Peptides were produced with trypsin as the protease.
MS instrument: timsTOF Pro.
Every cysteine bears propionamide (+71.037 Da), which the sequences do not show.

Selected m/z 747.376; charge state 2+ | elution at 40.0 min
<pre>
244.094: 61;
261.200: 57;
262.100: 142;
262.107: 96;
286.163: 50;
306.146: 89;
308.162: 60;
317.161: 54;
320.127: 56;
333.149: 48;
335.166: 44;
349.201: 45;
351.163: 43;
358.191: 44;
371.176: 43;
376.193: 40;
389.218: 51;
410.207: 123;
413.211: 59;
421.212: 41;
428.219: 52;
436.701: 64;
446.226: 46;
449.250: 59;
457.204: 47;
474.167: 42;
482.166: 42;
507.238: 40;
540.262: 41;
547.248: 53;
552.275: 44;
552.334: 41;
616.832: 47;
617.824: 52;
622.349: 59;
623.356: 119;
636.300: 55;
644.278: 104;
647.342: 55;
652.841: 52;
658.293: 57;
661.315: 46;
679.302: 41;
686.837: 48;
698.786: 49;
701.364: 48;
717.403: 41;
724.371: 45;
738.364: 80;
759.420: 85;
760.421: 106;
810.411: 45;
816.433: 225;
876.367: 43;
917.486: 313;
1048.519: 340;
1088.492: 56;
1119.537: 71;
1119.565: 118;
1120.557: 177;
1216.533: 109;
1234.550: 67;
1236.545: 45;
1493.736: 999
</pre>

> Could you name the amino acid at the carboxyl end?
Lysine [K].

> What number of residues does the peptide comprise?
The peptide has 15 residues.

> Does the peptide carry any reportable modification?
None.

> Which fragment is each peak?
- 622.349: y6
- 759.420: y7 +H
- 816.433: y8 +G
- 917.486: y9 +T
- 1048.519: y10 +M
- 1119.565: y11 +A
- 616.832: y12++ +L
- 262.100: b3 +SSS
- 446.226: b5 +LA
- 436.701: b9++
- 1234.550: b13
- 244.094: b3-H2O
- 428.219: b5-H2O
- 1216.533: b13-H2O
- 738.364: prec-H2O++
- 1493.736: prec

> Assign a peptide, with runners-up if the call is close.
SSSLAMTGHAGSFIK - 99%

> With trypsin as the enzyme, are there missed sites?
No missed sites.